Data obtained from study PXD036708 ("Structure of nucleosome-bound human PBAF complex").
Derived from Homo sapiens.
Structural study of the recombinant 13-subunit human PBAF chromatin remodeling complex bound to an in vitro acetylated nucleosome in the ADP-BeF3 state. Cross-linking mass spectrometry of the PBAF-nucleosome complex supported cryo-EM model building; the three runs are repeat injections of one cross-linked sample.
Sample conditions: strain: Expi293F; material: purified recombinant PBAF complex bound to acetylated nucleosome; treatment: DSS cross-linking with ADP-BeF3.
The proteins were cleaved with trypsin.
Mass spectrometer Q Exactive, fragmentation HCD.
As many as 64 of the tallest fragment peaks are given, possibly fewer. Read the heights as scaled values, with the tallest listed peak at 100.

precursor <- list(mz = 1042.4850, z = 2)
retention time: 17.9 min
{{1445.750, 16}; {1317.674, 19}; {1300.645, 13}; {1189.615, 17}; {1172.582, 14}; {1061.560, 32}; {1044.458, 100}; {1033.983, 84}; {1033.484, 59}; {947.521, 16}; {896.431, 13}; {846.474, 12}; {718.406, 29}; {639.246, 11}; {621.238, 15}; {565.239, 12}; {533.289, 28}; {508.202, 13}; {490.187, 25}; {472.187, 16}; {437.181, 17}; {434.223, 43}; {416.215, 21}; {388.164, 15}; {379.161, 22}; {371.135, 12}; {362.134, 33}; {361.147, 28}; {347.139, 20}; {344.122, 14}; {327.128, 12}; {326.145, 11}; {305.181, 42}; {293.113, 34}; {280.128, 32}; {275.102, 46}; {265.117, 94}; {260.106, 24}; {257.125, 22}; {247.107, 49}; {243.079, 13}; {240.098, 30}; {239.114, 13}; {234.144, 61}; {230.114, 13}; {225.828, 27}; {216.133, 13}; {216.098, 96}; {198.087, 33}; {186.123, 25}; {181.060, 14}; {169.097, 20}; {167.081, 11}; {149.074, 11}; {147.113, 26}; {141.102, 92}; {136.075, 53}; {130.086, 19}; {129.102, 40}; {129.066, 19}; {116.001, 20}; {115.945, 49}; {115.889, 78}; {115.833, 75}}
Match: EYSQMQQQNTQK(cam)VEASK - 90%
PTMs: carbamidomethylation on K12; Chemical formula: C85H138N26O33S; Cleavages seen: 14 of 16; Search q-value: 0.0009; Protein: PHD finger protein 10 (PHF10, Q8WUB8); Protein positions: 179-195; Neutral mass: 2082.955 Da; Stretches of unproven order: E1-Y2, S3-Q4
Peak labels: 147.11 (y1) | 234.14 (y2) | 305.18 (y3) | 434.22 (y4) | 533.29 (y5) | 718.41 (y6) | 846.47 (y7) | 947.52 (y8) | 1061.56 (y9) | 1189.62 (y10) | 1317.67 (y11) | 1445.75 (y12) | 896.43 (y15++) | 293.11 (b2) | 508.20 (b4) | 639.25 (b5) | 129.10 (y1-H2O) | 130.09 (y1-NH3) | 216.13 (y2-H2O) | 416.22 (y4-H2O) | 1172.58 (y10-NH3) | 1300.65 (y11-NH3) | 275.10 (b2-H2O) | 362.13 (b3-H2O) | 490.19 (b4-H2O) | 621.24 (b5-H2O) | 265.12 (a2) | 1033.48 (parent-H2O++) | 1033.98 (parent-NH3++) | 198.09 (internal SQ-H2O) | 216.10 (internal SQ) | 230.11 (internal TQ) | 257.13 (internal QQ) | 260.11 (internal QM) | 347.14 (internal SQM) | 361.15 (internal YSQ-H2O) | 379.16 (internal YSQ) | 388.16 (internal QMQ) | 136.08 (Imm-Y)